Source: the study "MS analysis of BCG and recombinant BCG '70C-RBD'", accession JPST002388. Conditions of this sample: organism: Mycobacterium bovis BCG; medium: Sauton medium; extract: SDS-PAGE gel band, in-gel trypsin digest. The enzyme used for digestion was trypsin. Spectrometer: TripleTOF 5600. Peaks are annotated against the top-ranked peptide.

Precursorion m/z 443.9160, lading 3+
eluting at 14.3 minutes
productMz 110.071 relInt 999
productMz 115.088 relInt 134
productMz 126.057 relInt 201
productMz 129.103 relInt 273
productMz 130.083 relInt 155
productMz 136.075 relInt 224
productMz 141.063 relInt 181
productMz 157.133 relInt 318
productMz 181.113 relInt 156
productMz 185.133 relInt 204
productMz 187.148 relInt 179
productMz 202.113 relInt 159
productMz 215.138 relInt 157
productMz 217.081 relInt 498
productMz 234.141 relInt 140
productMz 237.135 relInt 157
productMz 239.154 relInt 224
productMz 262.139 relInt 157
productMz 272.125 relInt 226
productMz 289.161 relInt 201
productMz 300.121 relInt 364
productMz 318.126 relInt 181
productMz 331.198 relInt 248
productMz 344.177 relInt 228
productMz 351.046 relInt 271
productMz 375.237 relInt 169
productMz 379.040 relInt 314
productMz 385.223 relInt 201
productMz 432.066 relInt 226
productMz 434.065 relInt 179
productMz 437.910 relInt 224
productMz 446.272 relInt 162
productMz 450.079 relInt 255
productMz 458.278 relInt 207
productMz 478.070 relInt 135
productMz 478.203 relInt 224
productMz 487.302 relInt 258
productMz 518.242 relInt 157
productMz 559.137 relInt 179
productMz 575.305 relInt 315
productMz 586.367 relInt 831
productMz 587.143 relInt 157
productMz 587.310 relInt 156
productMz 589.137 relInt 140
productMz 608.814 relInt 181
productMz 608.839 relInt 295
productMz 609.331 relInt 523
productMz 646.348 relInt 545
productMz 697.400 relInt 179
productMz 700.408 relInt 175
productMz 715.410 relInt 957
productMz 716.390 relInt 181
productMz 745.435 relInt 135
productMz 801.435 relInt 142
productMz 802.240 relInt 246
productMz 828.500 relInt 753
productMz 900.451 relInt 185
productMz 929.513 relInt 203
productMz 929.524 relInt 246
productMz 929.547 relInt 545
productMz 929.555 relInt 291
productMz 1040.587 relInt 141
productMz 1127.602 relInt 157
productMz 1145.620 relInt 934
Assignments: y1-H2O 129.10 | a2 157.13 | y2 234.14 | y3 331.20 | int EVR 385.22 | precursor-H2O+++ 437.91 | y4 487.30 | y5 586.37 | y11++ 608.84 | y6-H2O 697.40 | y6 715.41 | y7 828.50 | y8 929.55 | y9-H2O 1040.59 | y10-H2O 1127.60 | y10 1145.62
Sequence: LASETLEVRPSK [high]
Mods: none
Formula: C57H100N16O20
Monoisotopic mass: 1328.7300 Da
Mass error: -2.9 ppm
Share of listed intensity explained: 36%
Backbone bonds with an ion: 9 of 11
Observed mass: 1328.726 Da
Order not fixed by the main ion series: S3-E4, S11-K12